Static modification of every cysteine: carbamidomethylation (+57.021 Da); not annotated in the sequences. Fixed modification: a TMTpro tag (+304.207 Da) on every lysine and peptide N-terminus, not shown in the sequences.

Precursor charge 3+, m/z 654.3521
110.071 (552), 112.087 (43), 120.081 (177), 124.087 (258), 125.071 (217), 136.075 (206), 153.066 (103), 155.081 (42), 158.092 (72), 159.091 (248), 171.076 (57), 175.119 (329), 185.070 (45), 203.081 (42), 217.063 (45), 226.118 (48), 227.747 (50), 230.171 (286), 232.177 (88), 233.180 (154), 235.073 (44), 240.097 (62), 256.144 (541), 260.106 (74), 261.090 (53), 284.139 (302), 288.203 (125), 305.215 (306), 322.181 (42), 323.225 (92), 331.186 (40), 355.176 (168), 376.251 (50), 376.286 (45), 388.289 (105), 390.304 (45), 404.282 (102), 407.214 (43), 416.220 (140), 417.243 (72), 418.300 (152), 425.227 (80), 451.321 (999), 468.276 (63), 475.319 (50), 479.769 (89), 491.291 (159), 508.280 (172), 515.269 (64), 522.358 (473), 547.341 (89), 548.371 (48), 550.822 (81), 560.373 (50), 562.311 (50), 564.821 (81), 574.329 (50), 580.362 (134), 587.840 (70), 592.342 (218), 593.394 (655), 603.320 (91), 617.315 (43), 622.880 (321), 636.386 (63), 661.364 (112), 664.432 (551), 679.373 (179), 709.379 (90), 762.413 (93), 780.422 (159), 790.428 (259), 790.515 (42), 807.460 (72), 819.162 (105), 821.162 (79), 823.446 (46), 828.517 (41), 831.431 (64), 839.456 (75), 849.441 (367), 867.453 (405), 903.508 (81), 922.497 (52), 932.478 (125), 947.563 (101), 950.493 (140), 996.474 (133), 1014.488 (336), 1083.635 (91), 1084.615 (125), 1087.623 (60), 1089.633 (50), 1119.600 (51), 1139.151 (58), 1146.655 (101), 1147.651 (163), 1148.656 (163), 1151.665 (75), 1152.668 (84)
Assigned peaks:
y1 +K: 451.321
y2 +A: 522.358
y3 +A: 593.394
y4 +A: 664.432
y6 +PW: 947.563
b1 +W: 491.291
b2 +T: 592.342
b3 +S: 679.373
b4 +T: 780.422
b5 +S: 867.453
b6 +M[+15.9949]: 1014.488
y5-17(2+): 417.243
b2-18: 574.329
b3-18: 661.364
b4-18: 762.413
b5-18: 849.441
b6-64: 950.493
b6-18: 996.474
a5: 839.456
internal PWA: 355.176
immonium W: 159.091
intact tag: 305.215
Assignment: WTSTSM[+15.9949]PWAAAK (confidence 99%)
Modified residues: oxidation on M6 | Monoisotopic mass: 1960.0374 Da | Precursor error: -1.5 ppm | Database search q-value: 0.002 | Protein match: Isoaspartyl peptidase/L-asparaginase (ASRGL1, Q7L266) | Location: 278-289 | Order not shown by the fragments: P7-W8

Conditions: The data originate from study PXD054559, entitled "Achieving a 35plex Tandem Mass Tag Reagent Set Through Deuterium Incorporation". Derived from Homo sapiens. Recorded for this sample: material: cells. Proteolysis: trypsin. The peptide ions were fragmented by HCD.